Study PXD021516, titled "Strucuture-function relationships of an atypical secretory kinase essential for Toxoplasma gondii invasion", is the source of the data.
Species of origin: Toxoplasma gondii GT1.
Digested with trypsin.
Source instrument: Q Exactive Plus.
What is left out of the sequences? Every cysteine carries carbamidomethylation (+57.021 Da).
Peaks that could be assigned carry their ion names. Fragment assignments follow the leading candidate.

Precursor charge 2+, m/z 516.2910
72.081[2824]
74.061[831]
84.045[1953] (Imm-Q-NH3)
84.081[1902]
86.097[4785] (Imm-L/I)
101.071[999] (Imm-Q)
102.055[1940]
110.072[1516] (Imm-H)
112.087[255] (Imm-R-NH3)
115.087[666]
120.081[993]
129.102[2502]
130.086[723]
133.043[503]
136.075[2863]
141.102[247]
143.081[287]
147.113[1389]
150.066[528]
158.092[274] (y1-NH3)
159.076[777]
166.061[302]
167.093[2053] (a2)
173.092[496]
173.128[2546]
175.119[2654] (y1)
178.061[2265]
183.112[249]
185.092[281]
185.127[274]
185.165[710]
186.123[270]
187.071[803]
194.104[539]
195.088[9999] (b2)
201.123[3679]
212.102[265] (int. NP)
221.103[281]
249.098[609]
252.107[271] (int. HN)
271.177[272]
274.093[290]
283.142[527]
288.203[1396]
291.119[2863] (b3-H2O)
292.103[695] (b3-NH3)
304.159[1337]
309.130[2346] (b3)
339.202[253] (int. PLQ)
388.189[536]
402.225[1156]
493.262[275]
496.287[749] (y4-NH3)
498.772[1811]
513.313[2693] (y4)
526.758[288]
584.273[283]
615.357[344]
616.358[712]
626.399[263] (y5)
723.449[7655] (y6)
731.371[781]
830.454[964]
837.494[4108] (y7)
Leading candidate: GHNPIPLQR (0.95)
Mods: none; Chemical formula: C45H74N16O12; Error: +0.2 ppm; Bonds covered: 5 of 8; Protein's organism: Toxoplasma gondii; Neutral mass: 1030.567 Da; Residues whose order the peaks leave open: G1-H2, P6-Q8